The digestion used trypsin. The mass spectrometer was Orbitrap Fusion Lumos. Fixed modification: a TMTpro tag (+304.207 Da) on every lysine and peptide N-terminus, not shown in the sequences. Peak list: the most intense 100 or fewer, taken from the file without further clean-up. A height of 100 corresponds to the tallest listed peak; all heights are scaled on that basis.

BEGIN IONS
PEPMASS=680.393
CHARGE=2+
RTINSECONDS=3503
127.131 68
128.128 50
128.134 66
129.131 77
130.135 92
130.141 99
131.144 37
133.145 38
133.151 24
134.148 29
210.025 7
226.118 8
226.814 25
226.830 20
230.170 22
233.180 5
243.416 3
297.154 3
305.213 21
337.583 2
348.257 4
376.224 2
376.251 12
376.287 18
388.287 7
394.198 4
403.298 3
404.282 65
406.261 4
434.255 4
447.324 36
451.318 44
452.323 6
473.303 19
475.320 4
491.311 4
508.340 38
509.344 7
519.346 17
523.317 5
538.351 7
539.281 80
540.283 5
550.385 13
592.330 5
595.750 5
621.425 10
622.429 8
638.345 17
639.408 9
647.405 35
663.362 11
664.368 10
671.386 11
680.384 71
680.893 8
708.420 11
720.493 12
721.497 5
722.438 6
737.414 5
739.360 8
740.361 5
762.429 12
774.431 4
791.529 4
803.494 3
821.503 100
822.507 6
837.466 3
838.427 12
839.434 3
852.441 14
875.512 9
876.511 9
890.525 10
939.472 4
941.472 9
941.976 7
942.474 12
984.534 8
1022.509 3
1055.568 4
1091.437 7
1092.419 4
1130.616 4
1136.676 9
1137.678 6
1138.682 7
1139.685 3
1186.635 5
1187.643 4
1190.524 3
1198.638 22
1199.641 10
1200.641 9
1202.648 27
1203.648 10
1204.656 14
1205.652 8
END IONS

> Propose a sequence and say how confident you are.
AFDVN[Deamidated]GK (99%)

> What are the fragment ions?
127.131 [reporter ion], 128.128 [reporter ion], 128.134 [reporter ion], 129.131 [reporter ion], 130.135 [reporter ion], 130.141 [reporter ion], 131.144 [reporter ion], 133.145 [reporter ion], 133.151 [reporter ion], 134.148 [reporter ion], 305.213 [cleaved tag], 348.257 [a1], 376.251 [b1], 451.318 [y1], 452.323 [y1 13C], 491.311 [y2-17], 508.340 [y2], 509.344 [y2 13C], 523.317 [b2], 638.345 [b3], 671.386 [p-18^2+], 722.438 [y4], 737.414 [b4], 837.466 [y5], 852.441 [b5], 984.534 [y6]

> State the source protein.
Peptide deformylase (def, Q6MJL6), residues 128 to 134.